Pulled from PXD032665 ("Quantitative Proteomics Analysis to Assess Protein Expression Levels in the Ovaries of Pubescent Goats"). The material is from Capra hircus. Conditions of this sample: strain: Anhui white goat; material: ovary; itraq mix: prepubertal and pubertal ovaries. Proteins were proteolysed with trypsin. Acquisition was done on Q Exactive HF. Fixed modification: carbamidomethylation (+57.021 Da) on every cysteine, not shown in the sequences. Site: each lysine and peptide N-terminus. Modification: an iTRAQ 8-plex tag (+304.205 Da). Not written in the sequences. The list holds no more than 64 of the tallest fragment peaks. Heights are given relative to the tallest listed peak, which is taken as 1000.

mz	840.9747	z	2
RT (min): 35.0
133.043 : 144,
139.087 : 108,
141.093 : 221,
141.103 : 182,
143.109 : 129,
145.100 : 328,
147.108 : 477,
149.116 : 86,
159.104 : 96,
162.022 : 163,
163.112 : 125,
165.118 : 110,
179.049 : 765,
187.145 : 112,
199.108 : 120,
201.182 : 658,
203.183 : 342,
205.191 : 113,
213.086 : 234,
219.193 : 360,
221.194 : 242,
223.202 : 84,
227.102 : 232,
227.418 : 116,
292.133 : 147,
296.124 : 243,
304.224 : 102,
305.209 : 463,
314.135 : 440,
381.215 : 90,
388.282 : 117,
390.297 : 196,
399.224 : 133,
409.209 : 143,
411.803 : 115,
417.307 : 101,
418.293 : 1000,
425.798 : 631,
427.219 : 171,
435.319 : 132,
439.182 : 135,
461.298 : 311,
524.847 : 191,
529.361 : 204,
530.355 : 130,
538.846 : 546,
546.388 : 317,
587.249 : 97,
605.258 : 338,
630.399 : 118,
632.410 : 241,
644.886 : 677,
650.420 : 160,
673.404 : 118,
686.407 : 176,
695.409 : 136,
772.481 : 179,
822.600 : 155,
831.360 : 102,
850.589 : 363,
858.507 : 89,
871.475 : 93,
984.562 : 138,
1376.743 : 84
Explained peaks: b1 = 418.293 | y1 = 179.049 | b6^2 = 644.886 | b4^2 = 538.846 | intact tag = 305.209 | internal PDT = 314.135 | b2 = 850.589 | y5 = 605.258 | internal PDT-H2O = 296.124 | a1 = 390.297 | b7-H2O^2 = 686.407 | internal PDTL = 427.219 | a2 = 822.600 | y2 = 292.133 | imm(C(cam)) = 133.043 | b7^2 = 695.409 | internal PEPD = 439.182 | y7 = 831.360 | y5-H2O = 587.249
Proposed peptide: LKPEPDTLC
Assignment confidence: near certain, 99%
Elemental formula: C60[13C]14H125N17[15N]2O22S
Precursor error: -1.7 ppm
Precursor neutral mass: 1679.935 Da
Termini: one end was not made by the enzyme
Order not fixed by the main ion series: P3-E4, P5-D6